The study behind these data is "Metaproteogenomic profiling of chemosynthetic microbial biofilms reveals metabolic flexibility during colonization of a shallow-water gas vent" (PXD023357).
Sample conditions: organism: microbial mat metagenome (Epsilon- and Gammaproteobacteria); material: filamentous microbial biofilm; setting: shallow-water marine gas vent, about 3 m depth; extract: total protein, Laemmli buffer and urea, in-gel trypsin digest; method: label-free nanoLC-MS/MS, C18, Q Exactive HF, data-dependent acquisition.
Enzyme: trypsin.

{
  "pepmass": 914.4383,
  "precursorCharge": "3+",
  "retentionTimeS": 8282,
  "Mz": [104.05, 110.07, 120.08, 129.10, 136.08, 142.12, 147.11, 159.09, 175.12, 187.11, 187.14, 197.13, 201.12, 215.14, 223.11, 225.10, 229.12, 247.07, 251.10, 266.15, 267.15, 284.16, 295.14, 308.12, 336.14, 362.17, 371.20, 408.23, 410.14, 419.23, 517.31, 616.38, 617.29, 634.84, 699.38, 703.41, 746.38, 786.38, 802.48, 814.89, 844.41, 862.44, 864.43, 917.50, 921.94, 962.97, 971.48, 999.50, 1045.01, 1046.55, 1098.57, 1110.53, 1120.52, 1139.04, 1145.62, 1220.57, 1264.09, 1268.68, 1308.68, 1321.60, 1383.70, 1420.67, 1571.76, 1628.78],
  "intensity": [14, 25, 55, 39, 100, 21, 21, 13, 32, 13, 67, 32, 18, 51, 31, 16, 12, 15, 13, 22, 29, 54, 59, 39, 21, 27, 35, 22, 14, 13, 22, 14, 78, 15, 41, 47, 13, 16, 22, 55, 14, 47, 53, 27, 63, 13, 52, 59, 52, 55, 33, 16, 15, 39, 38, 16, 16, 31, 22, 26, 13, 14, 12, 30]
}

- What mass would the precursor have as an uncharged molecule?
  Neutral mass: 2740.293 Da; formula: (m/z − 1.00728) × 3.

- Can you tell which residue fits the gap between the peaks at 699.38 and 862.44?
  The gap equals 163.06 and corresponds to tyrosine (Y), which has a residue mass of 163.06.

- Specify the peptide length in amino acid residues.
  25 residues long.

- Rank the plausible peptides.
  ITSYGMFVDVGGMDGLVHYSQISHK
Confidence: 0.99

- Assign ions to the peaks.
  147.11 [y1]; 371.20 [y3]; 699.38 [y6]; 862.44 [y7]; 999.50 [y8]; 1098.57 [y9]; 1268.68 [y11]; 634.84 [y11^2+]; 1383.70 [y12]; 1571.76 [y14]; 786.38 [y14^2+]; 1628.78 [y15]; 814.89 [y15^2+]; 864.43 [y16^2+]; 921.94 [y17^2+]; 971.48 [y18^2+]; 1045.01 [y19^2+]; 1110.53 [y20^2+]; 1139.04 [y21^2+]; 1220.57 [y22^2+]; 1264.09 [y23^2+]; 215.14 [b2]; 129.10 [y1-H2O]; 197.13 [b2-H2O]; 284.16 [b3-H2O]; 1120.52 [b21-H2O^2+]; 187.14 [a2]; 201.12 [int IS]; 223.11 [int SY-CO]; 225.10 [int SH]; 247.07 [int MD]; 251.10 [int SY]; 308.12 [int SYG]; 336.14 [int GMF]; 362.17 [int FVD]; 104.05 [imm. M]; 110.07 [imm. H]; 120.08 [imm. F]; 136.08 [imm. Y]

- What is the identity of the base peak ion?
  The ion imm. Y accounts for m/z 136.08: the immonium ion of tyrosine.